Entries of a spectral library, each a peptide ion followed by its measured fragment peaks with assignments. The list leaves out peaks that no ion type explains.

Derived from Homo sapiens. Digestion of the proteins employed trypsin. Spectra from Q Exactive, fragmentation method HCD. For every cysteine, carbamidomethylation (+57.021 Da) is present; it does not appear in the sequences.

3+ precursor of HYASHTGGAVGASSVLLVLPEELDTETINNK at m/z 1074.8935
227.104:53 = int. PE
375.200:57 = y3
555.265:74 = b12 2+
589.335:68 = y5
598.774:84 = b13 2+
633.299:200 = b14-H2O 2+
642.291:85 = b14 2+
642.797:97 = b14 2+ 13C
682.832:455 = b15-H2O 2+
691.833:276 = b15 2+
701.840:80 = y12 2+
702.344:104 = y12 2+ 13C
739.367:55 = b16-H2O 2+
748.382:708 = b16 2+
749.364:231 = y13-H2O 2+
804.921:530 = b17 2+
819.430:80 = y7
854.453:291 = b18 2+
855.446:181 = y15-H2O 2+
882.394:73 = b9
910.984:65 = b19 2+
934.432:69 = y8
981.447:74 = b10
1176.568:83 = y10
1384.653:80 = y12-H2O
1385.638:113 = y12-NH3
1402.656:999 = y12
1495.743:55 = b16
1515.739:275 = y13
1614.796:142 = y14
1707.903:53 = b18
Confidence: 0.99

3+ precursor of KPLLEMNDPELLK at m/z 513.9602
129.103:729 = y1-H2O
130.088:306 = y1-NH3
147.116:676 = y1
226.160:153 = b2
260.201:223 = y2
300.194:420 = y5 2+
339.245:255 = b3
340.191:310 = int. PEL
373.287:230 = y3
452.328:310 = b4
453.275:202 = int. PLLE
581.372:718 = b5
599.382:999 = y5
712.402:260 = b6
714.406:264 = y6
826.461:421 = b7
828.449:195 = y7
941.462:146 = b8
942.468:170 = y8-NH3
Confidence: 0.99

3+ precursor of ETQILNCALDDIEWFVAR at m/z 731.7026
159.093:297 = W immonium
175.121:228 = y1
246.158:232 = y2
341.148:330 = b3-H2O
359.158:220 = b3
454.233:187 = b4-H2O
472.248:250 = b4
492.300:490 = y4
567.317:176 = b5-H2O
585.329:169 = b5
678.380:846 = y5
681.367:132 = b6-H2O
699.366:132 = b6
807.424:999 = y6
920.509:280 = y7
930.455:148 = b8
1035.536:298 = y8
Confidence: 0.99